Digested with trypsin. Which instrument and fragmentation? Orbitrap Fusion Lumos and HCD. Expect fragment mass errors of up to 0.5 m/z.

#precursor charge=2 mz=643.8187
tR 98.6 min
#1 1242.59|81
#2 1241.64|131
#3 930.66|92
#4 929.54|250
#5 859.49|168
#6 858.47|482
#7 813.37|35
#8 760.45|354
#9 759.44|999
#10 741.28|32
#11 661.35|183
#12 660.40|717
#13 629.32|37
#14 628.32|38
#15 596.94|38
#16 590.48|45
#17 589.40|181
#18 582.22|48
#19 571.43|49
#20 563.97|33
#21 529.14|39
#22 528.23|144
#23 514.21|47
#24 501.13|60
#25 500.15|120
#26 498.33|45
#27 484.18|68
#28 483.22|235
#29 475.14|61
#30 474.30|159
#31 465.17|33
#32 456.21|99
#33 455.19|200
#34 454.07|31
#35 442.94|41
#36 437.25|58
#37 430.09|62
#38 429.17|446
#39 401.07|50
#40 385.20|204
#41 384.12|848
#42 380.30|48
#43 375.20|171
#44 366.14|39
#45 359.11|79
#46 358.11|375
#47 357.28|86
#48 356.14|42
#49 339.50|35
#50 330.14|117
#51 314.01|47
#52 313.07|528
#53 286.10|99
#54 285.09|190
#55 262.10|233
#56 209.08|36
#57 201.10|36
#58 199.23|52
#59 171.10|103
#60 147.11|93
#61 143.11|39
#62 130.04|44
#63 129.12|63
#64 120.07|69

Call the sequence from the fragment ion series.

The precursor at m/z 643.8187, charge 2+, has a neutral mass of 1285.623 Da.

We read the y series from the C-terminus, starting from water plus a proton (19.018):
y1 147.11: +128.09 = K/Q
y2 262.10: +114.99 = D
y3 375.20: +113.10 = L/I
y4 474.30: +99.10 = V
y5 589.40: +115.10 = D
y6 660.40: +71.00 = A
y7 759.44: +99.04 = V
y8 858.47: +99.03 = V
y9 929.54: +71.07 = A
From the end of the y ladder to the whole peptide (MH+): 357.09 = tentatively C(+125.05) + E, order unknown

Starting from a proton (1.007), the b series reads from the N-terminus:
b2 358.11: +357.10 = tentatively C(+125.05) + E, order unknown
b3 429.17: +71.06 = A
b4 528.23: +99.06 = V
b? 813.37: +285.14 = tentatively C(+125.05) + G, or E + R, or V + W, order unknown

Result: [gap 357.10]AVVADVLD(K/Q), incomplete where a mass is shown. Each L may be isoleucine.

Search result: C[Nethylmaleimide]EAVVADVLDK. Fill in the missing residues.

Gap 357.10 -> C[Nethylmaleimide]E (357.099)
The peptide's calculated mass is 1285.622 Da.

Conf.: very high, 99%
Peak labels: y1-H2O at 129.12 | y1 at 147.11 | a1 at 201.10 | y2 at 262.10 | a2 at 330.14 | y3-H2O at 357.28 | b2 at 358.11 | b2 M+1 at 359.11 | y3 at 375.20 | y7²⁺ at 380.30 | a3 at 401.07 | b3 at 429.17 | b3 M+1 at 430.09 | y4 at 474.30 | y4 M+1 at 475.14 | a4 at 500.15 | b4 at 528.23 | b4 M+1 at 529.14 | y5-H2O at 571.43 | y5 at 589.40 | y5 M+1 at 590.48 | y6 at 660.40 | y6 M+1 at 661.35 | y7 at 759.44 | y7 M+1 at 760.45 | b7 at 813.37 | y8 at 858.47 | y8 M+1 at 859.49 | y9 at 929.54 | y9 M+1 at 930.66